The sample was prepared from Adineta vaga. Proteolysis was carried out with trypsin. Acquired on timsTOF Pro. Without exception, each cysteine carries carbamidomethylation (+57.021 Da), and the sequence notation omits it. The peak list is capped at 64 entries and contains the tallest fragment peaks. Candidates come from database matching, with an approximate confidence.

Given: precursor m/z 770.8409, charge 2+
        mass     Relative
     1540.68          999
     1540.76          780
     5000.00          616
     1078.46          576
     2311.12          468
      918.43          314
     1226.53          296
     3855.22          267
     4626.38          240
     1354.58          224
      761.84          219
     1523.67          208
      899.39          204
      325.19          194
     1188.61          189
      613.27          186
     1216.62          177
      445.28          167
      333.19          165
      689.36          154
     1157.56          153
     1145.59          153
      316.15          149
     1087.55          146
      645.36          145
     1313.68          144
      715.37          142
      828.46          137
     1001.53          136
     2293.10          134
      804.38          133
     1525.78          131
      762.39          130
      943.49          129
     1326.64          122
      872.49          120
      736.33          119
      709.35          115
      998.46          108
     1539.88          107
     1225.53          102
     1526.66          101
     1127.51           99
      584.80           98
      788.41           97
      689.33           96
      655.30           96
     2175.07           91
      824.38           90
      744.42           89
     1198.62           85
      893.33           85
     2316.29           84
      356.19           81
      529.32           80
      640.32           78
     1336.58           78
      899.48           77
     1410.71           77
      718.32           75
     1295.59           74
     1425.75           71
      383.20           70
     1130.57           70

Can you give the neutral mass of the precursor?
From (m/z − 1.00728) × 2 we get 1539.667 Da.

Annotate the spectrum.
333.19: y2
689.36: y5
804.38: y6
918.43: y7
1078.46: y8
1225.53: y9
613.27: y9++
1354.58: y10
316.15: b3
718.32: y11-H2O++
761.84: precursor-H2O++
1540.68: precursor

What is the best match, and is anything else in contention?
SVEFCNDNEIWK
Est. probability: 0.99
Alternative assignments: none found
Likely interfering peptide: HPDADSLYVEQIDLGEEKPR (3+), giving y6 715.37, b7 736.33, y7 828.46, b8 899.39, y8 943.49, b9 998.46